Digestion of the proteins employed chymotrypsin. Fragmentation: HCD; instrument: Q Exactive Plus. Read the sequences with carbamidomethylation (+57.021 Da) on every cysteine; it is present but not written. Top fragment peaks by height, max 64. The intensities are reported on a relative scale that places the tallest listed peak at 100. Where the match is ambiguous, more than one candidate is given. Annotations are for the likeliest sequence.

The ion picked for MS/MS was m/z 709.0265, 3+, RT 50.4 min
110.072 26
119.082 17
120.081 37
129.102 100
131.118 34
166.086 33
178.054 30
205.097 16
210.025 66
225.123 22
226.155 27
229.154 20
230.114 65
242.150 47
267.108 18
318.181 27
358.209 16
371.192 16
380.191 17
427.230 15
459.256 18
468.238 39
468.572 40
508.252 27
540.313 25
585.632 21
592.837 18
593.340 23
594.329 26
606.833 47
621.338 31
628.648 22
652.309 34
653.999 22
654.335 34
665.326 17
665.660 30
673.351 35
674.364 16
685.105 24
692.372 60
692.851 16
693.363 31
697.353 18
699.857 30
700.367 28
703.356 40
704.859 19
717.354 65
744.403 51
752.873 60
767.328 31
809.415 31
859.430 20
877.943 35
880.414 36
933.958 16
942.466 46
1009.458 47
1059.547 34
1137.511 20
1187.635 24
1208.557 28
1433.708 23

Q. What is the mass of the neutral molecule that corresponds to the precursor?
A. Evaluating 3 × (m/z − 1.00728) gives 2124.058 Da.

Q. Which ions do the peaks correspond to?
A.
  110.072 imm(H)
  120.081 imm(F)
  166.086 y1
  225.123 b2-NH3
  226.155 internal PK
  242.150 b2
  267.108 internal EH
  371.192 b3
  380.191 internal EHL
  508.252 b4
  585.632 y15 3+
  593.340 a5
  621.338 b5
  628.648 y16 3+
  652.309 y5
  674.364 b6-H2O
  692.372 b6
  703.356 precursor-NH3 3+
  717.354 y12 2+
  752.873 y13 2+
  767.328 y6
  809.415 y14 2+
  877.943 y15 2+
  880.414 y7
  933.958 y16-NH3 2+
  942.466 y16 2+
  1009.458 y8
  1137.511 y9
  1208.557 y10
  1433.708 y12

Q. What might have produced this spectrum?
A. LQEHLAPKAQEIDRSNEF - almost certain, 99%